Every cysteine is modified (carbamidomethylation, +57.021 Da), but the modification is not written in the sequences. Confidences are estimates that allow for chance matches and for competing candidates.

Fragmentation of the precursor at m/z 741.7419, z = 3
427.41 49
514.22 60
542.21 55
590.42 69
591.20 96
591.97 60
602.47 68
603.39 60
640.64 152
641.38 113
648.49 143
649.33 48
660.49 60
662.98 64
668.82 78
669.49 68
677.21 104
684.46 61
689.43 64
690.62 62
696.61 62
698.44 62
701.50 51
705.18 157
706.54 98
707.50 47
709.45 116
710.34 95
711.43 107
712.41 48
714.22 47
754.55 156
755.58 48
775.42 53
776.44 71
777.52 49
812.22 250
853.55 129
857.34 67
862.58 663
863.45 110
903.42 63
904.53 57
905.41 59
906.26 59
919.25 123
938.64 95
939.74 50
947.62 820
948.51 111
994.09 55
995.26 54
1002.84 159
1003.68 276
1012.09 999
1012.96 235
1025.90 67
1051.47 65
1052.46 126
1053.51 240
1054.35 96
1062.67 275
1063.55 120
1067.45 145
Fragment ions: y3 = 427.41, y10^2 = 648.49, y11^2 = 705.18, y13^2 = 812.22, y14^2 = 862.58, y15^2 = 919.25, y16^2 = 947.62, y17^2 = 1012.09, y18^2 = 1062.67, y16-18^2 = 938.64, y6 or y12^2 = 754.55
Top hit: VTEGLTDVILYHQPDDK(+8.01)K(+8.01)K(+8.01) (prob. 99%)
PTMs: a heavy SILAC label on K17, a heavy SILAC label on K18 and a heavy SILAC label on K19
Chemical formula: C80[13C]18H159N19[15N]6O32
Calculated mass: 2222.2009 Da
Explained intensity: 45%
Backbone bonds with an ion: 9 of 18
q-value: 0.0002
From protein: Heterogeneous nuclear ribonucleoprotein Q (SYNCRIP, O60506)
Precursor neutral mass: 2222.204 Da
Residues whose order the peaks leave open: D7-V8, L10-D16

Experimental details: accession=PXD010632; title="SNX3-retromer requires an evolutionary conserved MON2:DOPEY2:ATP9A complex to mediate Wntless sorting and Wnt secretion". The sample is from Homo sapiens. Digest: trypsin. Acquisition details: instrument LTQ Orbitrap Velos, fragmentation CID. Fragment m/z values are accurate only to about 0.5.